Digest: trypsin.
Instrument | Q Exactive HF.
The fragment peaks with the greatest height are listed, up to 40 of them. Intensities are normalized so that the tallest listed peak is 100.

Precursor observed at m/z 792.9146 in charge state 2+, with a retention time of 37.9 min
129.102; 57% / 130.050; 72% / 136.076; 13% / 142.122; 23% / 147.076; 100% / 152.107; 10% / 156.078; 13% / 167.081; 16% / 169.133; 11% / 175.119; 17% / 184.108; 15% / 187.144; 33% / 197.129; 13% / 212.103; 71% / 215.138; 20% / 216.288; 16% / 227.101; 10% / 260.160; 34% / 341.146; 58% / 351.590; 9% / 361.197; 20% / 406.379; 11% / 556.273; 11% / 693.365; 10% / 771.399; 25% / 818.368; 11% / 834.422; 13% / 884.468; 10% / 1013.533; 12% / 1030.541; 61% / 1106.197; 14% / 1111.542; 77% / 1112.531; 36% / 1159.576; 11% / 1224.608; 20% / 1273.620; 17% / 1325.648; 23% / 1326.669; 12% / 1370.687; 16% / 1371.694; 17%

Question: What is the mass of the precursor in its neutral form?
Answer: 1583.815 Da [(m/z − 1.00728) × 2].

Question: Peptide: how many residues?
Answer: 14 residues in total.

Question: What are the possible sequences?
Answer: {"LTPNEPVRSTTEIQ": "95%"}

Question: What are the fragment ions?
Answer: {"130.050": "y1-17", "147.076": "y1", "187.144": "a2", "197.129": "b2-18", "215.138": "b2", "227.101": "internal EP", "260.160": "y2", "834.422": "y7", "1013.533": "y9-17", "1030.541": "y9", "1159.576": "y10", "1273.620": "y11", "1325.648": "b12", "1370.687": "y12", "1371.694": "y12 isotope"}